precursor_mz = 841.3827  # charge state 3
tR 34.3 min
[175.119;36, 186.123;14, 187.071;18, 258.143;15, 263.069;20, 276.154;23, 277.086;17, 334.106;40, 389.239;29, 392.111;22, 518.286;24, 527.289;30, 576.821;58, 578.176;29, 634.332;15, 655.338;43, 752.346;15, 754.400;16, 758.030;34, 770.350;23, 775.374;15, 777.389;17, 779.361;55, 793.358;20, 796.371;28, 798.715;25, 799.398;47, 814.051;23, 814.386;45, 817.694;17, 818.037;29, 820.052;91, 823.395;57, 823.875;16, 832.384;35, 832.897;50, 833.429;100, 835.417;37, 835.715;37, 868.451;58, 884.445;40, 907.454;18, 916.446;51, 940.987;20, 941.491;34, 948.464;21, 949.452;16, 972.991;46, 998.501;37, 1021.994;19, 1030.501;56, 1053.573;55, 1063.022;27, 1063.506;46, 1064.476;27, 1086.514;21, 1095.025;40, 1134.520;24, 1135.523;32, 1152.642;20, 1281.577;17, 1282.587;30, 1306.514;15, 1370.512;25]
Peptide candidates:
  ADM[Oxidation]EDLM[Oxidation]SSKDDVGKNVHELEK	secure
Modified residues: oxidation on M3 and oxidation on M7; Error: -2.0 ppm; Intensity explained: 59%; Source protein: Myosin-10 (MYH10, P35580); Residues: 1511-1532; Observed mass: 2521.126 Da
Marked peaks:
* 276.154 = y_2 +EK
* 389.239 = y_3 +L
* 518.286 = y_4 +E
* 655.338 = y_5 +H
* 754.400 = y_6 +V
* 868.451 = y_7 +N
* 1053.573 = y_9 +GK
* 527.289 = y_9^2
* 1152.642 = y_10 +V
* 576.821 = y_10^2
* 634.332 = y_11^2 +D
* 799.398 = y_14^2 +SKD
* 916.446 = y_16^2 +M[Oxidation]S
* 972.991 = y_17^2 +L
* 1030.501 = y_18^2 +D
* 1095.025 = y_19^2 +E
* 779.361 = y_20^3 +M[Oxidation]
* 187.071 = b_2 +AD
* 334.106 = b_3 +M[Oxidation]
* 578.176 = b_5 +ED
* 1370.512 = b_12
* 258.143 = y_2-18
* 884.445 = y_16-64^2
* 907.454 = y_16-18^2
* 940.987 = y_17-64^2
* 998.501 = y_18-64^2
* 1021.994 = y_18-17^2
* 1063.022 = y_19-64^2
* 1086.514 = y_19-17^2
* 1306.514 = b_12-64
* 820.052 = precursor-64^3
* 835.715 = precursor-17^3
* 186.123 = internal-GK
* 263.069 = internal-DM[Oxidation]
* 277.086 = internal-M[Oxidation]E
* 392.111 = internal-DM[Oxidation]E
* 941.491 = y_17-64^2 13C

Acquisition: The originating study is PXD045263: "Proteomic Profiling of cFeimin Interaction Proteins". Sample organism: Homo sapiens. Recorded for this sample: strain: HSkMC; material: skeletal muscle cells; genotype: overexpression of Flag-tagged cFeimin; treatment: adenoviral infection; bait Flag-cFeimin; time: 48 h differentiation; extract: anti-Flag (DYKDDDK) agarose pull-down; fraction: gel region 75-150 kDa. enzyme=trypsin. Spectra were recorded on Orbitrap Fusion using HCD fragmentation.